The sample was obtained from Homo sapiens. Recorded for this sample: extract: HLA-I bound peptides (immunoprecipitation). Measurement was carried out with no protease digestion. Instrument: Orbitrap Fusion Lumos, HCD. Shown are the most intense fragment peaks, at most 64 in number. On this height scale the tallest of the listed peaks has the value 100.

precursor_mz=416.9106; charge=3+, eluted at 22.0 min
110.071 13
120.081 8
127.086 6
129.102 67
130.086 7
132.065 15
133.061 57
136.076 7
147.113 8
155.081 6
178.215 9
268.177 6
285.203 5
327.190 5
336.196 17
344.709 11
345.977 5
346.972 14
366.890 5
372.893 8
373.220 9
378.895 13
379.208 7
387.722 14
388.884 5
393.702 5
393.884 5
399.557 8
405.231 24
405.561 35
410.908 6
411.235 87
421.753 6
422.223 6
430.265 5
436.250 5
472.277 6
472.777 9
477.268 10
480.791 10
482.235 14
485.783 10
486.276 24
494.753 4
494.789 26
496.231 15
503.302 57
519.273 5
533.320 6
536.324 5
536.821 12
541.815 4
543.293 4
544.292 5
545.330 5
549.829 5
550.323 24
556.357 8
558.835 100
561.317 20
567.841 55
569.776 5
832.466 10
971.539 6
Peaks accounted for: 133.061 -> y1 +N | 344.709 -> y6²⁺ | 285.203 -> b2 +KR | 561.317 -> b4 +FE | 387.722 -> b6²⁺ +GR | 494.789 -> b8²⁺ +LT | 558.835 -> b9²⁺ +K | 336.196 -> y6-NH3²⁺ | 268.177 -> b2-NH3 | 544.292 -> b4-NH3 | 379.208 -> b6-NH3²⁺ | 971.539 -> b8-NH3 | 485.783 -> b8-H2O²⁺ | 486.276 -> b8-NH3²⁺ | 549.829 -> b9-H2O²⁺ | 550.323 -> b9-NH3²⁺ | 533.320 -> a4 | 410.908 -> prec-H2O³⁺ | 411.235 -> prec-NH3³⁺ | 120.081 -> Imm-F
Sequences that fit:
1. KRFEGRLTKN	99%
PTMs: none | Chemical formula: C54H93N19O15 | Cleavages seen: 5 of 9 | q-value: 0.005 | Source protein: FACT complex subunit SSRP1 (SSRP1, Q08945) | Protein positions: 296-305 | Organism: Homo sapiens